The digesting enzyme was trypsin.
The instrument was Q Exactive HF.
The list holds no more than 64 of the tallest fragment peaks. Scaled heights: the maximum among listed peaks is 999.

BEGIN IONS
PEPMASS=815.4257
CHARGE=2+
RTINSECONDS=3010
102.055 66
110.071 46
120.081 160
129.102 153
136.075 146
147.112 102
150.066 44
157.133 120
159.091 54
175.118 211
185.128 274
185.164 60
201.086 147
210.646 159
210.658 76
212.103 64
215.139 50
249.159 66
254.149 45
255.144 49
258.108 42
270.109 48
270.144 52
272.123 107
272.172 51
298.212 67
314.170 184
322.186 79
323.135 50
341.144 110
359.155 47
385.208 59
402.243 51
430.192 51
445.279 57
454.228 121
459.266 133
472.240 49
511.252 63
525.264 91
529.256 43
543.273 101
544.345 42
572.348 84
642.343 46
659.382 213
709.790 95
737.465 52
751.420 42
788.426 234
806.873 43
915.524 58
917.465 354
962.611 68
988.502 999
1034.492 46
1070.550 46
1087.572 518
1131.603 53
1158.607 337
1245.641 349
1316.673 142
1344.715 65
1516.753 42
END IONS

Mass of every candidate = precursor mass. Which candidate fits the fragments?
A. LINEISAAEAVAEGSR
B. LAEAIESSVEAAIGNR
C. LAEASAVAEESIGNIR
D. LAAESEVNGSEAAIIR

Candidate C. The b and y ions that match come to 2 for A, 8 for B, 19 for C and 7 for D.

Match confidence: 0.99
Ions assigned: 102.055: Imm-E, 157.133: a2, 175.118: y1, 185.128: b2, 201.086: internal-AE, 272.123: internal-AEA, 314.170: b3, 359.155: internal-AEAS, 385.208: b4, 402.243: y3, 454.228: b5-H2O, 459.266: y4, 472.240: b5, 525.264: b6-H2O, 543.273: b6, 572.348: y5, 642.343: b7, 659.382: y6, 788.426: y7, 917.465: y8, 988.502: y9, 1070.550: y10-NH3, 1087.572: y10, 1158.607: y11, 1245.641: y12, 1316.673: y13, 1516.753: y15